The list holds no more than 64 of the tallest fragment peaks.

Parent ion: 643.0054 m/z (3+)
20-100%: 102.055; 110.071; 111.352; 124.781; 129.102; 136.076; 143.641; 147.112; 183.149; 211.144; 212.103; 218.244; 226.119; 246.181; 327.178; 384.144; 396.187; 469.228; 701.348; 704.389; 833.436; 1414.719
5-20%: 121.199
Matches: {"VPNTTPLEEIESNKEVK": "probable, 90%"}
Elemental formula: C83H139N21O31 | Calculated mass: 1925.9946 Da | Share of listed intensity explained: 48% | Bond coverage: 5 of 16 | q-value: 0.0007 | Neutral mass: 1925.994 Da | Order not shown by the fragments: V1-T5, P6-I10, S12-E15
Identified fragments: imm E (102.055) | y1-H2O (129.102) | y1 (147.112) | y2 (246.181) | int PLEE (469.228) | y6 (704.389) | y7 (833.436) | y12 (1414.719)

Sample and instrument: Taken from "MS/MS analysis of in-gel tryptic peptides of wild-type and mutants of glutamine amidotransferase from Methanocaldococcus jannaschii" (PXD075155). The sample was sourced from Methanocaldococcus jannaschii. Sample details: material: purified recombinant glutamine amidotransferase, in-gel tryptic peptides; genotype: D110N substitution. The digest was prepared with trypsin. Instrument of acquisition: Q Exactive HF.